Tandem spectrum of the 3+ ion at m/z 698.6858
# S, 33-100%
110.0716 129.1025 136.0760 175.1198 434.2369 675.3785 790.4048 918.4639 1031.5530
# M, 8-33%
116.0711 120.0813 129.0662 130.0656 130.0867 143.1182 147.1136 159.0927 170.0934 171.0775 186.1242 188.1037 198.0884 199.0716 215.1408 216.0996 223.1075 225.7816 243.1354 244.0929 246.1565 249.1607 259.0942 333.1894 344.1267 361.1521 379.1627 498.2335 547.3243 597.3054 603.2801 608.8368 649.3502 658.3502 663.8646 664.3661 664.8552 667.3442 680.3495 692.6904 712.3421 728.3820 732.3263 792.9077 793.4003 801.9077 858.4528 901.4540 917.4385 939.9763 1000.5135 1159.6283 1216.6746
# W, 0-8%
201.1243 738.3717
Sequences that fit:
* QSYLEEQGKLQDQITSAR (prob. 99%)
Elemental formula: C88H144N26O33 | Precursor error: -1.6 ppm | Explained intensity: 62% | Order not fixed by the main ion series: Q1-S2, E5-Q7
Annotated peaks: Imm-Y (136.0760) | y9+ (1031.5530) | y8+ (918.4639) | y7+ (790.4048) | y1+ (175.1198) | y4+ (434.2369) | y6+ (675.3785) | internal GK (186.1242) | y14++ (801.9077) | b2-H2O+ (198.0884) | y5+ (547.3243) | p-H2O+++ (692.6904) | b2+ (216.0996) | y11+ (1216.6746) | y13-H2O++ (728.3820) | y15++ (858.4528) | b3-H2O+ (361.1521) | y11++ (608.8368) | y14-NH3++ (793.4003) | internal IT (215.1408) | a2+ (188.1037) | internal LE (243.1354) | b3+ (379.1627) | y3+ (333.1894) | y16++ (939.9763) | b6-H2O+ (732.3263) | y8-NH3+ (901.4540) | internal QD (244.0929) | y14-H2O++ (792.9077) | b2-NH3+ (199.0716) | y6-NH3+ (658.3502) | y2+ (246.1565) | internal EE (259.0942) | b5-H2O+ (603.2801) | y10+ (1159.6283) | y12-H2O++ (663.8646)

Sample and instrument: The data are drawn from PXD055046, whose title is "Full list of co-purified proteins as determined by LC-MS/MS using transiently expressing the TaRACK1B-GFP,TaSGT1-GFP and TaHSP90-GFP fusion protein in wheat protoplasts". Material from Triticum aestivum was analysed. Sample details: material: protoplasts; genotype: transient expression of TaSGT1-GFP; treatment: bait TaSGT1-GFP; time: 16 h after transfection; extract: immunoprecipitation eluate. The sample was digested using trypsin. Dissociation method: HCD.